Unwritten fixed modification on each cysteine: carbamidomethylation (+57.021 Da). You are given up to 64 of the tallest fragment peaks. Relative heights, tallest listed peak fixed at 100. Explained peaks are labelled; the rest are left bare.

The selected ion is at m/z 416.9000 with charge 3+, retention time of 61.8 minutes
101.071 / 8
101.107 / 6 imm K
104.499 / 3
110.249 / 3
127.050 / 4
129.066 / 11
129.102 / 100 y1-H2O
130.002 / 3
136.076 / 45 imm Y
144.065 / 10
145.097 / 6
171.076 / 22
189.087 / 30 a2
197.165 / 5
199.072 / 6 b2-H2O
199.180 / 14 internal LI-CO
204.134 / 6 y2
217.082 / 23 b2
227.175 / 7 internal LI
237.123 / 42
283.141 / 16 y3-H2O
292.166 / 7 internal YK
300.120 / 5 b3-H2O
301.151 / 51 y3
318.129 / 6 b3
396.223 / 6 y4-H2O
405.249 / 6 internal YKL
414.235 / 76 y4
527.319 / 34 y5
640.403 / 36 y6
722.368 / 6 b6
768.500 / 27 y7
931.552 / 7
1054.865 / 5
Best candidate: TDTYKLILN[-17.0265]GK 75%; alternatively something else 25%
Neutral mass: 1247.678 Da

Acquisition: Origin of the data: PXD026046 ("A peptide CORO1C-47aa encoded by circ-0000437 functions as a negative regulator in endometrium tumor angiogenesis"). This one is from Homo sapiens. Sample details: strain: HEC-1-B; material: cells; treatment: anti-HA immunoprecipitation. Proteins were cut into peptides with trypsin. Instrument: LTQ Orbitrap Elite; fragmentation: HCD.